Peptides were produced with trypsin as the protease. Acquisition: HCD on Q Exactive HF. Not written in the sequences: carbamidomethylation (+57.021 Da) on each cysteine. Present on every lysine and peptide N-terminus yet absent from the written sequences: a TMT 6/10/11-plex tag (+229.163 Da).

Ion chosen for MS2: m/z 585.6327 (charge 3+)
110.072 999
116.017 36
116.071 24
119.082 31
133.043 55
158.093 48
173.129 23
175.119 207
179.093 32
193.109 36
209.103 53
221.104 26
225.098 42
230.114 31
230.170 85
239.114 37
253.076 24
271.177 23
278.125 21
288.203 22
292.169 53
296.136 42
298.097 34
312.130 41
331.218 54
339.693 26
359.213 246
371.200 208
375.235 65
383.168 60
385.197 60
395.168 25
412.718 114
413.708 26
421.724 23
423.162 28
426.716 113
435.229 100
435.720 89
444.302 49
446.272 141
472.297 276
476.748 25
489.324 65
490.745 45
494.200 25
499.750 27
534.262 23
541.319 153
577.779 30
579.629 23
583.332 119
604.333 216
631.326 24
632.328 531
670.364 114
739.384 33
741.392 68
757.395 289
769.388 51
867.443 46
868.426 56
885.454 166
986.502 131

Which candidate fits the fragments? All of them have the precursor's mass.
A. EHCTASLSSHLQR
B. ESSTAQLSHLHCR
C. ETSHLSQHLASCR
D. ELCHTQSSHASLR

The answer is D. Count of matched b and y ions: 2 for A, 2 for B, 2 for C and 17 for D.

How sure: 99%
Fragment assignments:
110.072 → imm(H)
632.328 → b3+
757.395 → y7+
472.297 → b2+
359.213 → b1+
604.333 → a3+
175.119 → y1+
885.454 → y8+
446.272 → y4+
986.502 → y9+
583.332 → y5+
670.364 → y6+
426.716 → b5-H2O++
435.720 → b5++
230.170 → whole tag
741.392 → a4+
375.235 → y3+
383.168 → int. SSHA
385.197 → b4++
868.426 → y8-NH3+
133.043 → imm(C(cam))
331.218 → a1+
292.169 → y5++
209.103 → int. HA
769.388 → b4+
444.302 → a2+
158.093 → y1-NH3+
867.443 → y8-H2O+
490.745 → b6-H2O++
296.136 → int. SHA
225.098 → int. SH
312.130 → int. SSH
239.114 → int. HT
298.097 → int. CH
739.384 → y7-H2O+
230.114 → int. TQ
577.779 → b8-H2O++
499.750 → b6++
221.104 → int. HT-H2O
579.629 → parent-H2O+++
534.262 → b7-H2O++
271.177 → y2-NH3+
288.203 → y2+
278.125 → int. SHA-H2O